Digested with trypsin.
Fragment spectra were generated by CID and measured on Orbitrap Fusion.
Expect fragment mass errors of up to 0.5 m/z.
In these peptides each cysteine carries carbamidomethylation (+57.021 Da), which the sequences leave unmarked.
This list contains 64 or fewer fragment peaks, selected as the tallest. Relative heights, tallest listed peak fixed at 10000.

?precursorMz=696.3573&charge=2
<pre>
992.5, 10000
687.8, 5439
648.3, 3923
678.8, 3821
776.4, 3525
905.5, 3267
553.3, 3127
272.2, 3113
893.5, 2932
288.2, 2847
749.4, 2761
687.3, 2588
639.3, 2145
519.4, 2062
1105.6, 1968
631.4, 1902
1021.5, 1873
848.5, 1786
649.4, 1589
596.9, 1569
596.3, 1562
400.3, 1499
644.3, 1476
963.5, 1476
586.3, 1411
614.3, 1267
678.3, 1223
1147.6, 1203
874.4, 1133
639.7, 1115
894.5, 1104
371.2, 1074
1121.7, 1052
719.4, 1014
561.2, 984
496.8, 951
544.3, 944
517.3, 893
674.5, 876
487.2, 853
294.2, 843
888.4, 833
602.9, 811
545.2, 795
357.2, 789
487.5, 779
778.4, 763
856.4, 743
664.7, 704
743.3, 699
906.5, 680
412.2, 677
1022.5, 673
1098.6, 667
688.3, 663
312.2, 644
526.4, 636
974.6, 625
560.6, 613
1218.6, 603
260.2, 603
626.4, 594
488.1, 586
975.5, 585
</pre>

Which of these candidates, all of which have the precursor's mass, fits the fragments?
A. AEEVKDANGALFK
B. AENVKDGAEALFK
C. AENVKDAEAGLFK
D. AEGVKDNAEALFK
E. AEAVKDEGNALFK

Choice E, AEAVKDEGNALFK. b and y ions with a match: 6 for A, 5 for B, 4 for C, 5 for D and 13 for E.

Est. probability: 99%
Explained peaks: 272.2 (b3); 294.2 (y2); 371.2 (b4); 596.3 (b6-18 or y11^2); 614.3 (b6); 687.8 (p-18^2); 743.3 (b7); 778.4 (y7); 893.5 (y8); 894.5 (y8 13C); 1021.5 (y9); 1022.5 (y9 13C); 1098.6 (b11)